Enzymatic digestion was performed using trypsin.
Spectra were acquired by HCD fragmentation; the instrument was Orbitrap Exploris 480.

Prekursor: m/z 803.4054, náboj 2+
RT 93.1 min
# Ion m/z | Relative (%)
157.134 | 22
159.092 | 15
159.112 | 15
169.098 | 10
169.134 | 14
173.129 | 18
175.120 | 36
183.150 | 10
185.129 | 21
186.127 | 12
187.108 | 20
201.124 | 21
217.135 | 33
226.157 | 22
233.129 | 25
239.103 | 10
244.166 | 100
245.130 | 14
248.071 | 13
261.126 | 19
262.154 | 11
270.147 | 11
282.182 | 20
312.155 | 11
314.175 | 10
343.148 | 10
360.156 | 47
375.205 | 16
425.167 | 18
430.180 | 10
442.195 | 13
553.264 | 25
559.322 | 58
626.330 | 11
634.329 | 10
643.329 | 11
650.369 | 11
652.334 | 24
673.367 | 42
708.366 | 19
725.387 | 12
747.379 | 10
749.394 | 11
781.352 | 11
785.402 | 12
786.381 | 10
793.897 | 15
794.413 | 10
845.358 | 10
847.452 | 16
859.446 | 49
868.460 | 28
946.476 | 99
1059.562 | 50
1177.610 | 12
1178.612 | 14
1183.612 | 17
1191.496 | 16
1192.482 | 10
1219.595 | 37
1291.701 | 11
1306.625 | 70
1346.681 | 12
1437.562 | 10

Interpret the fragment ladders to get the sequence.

With a charge of 2+, the precursor at m/z 803.4054 amounts to 1604.796 Da as a neutral molecule.

y series read C-terminus first; origin at water plus a proton (19.018):
y1 175.120: +156.102 = R
y2 262.154: +87.034 = S
y? 559.322: +297.168 = a gap, not read here
y? 673.367: +114.045 = N
y? 859.446: +186.079 = W
y? 946.476: +87.030 = S
y? 1059.562: +113.086 = L/I
y? 1219.595: +160.033 = C(+57.02)
y? 1306.625: +87.030 = S
Last y -> MH+ (whole peptide): 299.18 = possibly L/I + W (order not shown)

b series read N-terminus first; origin at a proton (1.007):
b2 187.108: +186.101 = possibly S + V (order not shown)
b? 747.379: +560.271 = a gap, not read here

From b 187.108, y 1306.625 and the neutral mass: 113.08 = L/I

Combined: [gap 186.101]LSC(cam)LSWN[gap 297.168]SR. These steps give only the mass of each gap. L = Leu or Ile.

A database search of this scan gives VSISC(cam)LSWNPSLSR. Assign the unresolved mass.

Gap 186.101 -> VS (186.100)
Gap 297.168 -> PSL (297.169)
The whole peptide comes to 1604.798 Da, against 1604.796 measured.

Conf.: 99%
Annotated peaks: W immonium at 159.092 | a2+ at 159.112 | b2-H2O+ at 169.098 | y1+ at 175.120 | b2+ at 187.108 | y2+ at 262.154 | b3-H2O+ at 282.182 | y5+ at 559.322 | y6+ at 673.367 | b7+ at 747.379 | y7+ at 859.446 | y8+ at 946.476 | y9+ at 1059.562 | y10+ at 1219.595 | y11+ at 1306.625